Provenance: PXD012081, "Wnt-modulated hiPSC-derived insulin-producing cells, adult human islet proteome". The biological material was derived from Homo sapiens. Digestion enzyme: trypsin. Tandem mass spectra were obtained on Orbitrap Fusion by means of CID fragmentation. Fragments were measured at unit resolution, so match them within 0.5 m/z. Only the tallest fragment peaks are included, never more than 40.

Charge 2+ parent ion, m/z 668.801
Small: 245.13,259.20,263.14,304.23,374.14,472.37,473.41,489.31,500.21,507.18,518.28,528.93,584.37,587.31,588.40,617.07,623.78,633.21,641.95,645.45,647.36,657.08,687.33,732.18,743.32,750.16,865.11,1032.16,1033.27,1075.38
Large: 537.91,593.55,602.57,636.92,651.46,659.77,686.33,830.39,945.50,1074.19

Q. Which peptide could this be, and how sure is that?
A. [+229.1629]-IEDVGSDEED (confident)

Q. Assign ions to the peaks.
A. 245.13 y2-H2O, 263.14 y2, 374.14 y3-H2O, 472.37 b2, 507.18 y4, 587.31 b3, 588.40 b3 13C, 633.21 y6-H2O, 651.46 y6, 659.77 p-H2O 2+, 686.33 b4, 687.33 b4 13C, 732.18 y7-H2O, 743.32 b5, 750.16 y7, 830.39 b6, 865.11 y8, 945.50 b7

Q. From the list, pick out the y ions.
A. y2, y4, y6, y7 and y8.

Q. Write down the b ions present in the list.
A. b2, b3, b4, b5, b6 and b7.

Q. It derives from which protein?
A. Heat shock protein HSP 90-beta (HSP90AB1, P08238), residues 250 to 259; it is shared, with other genes numbering 1.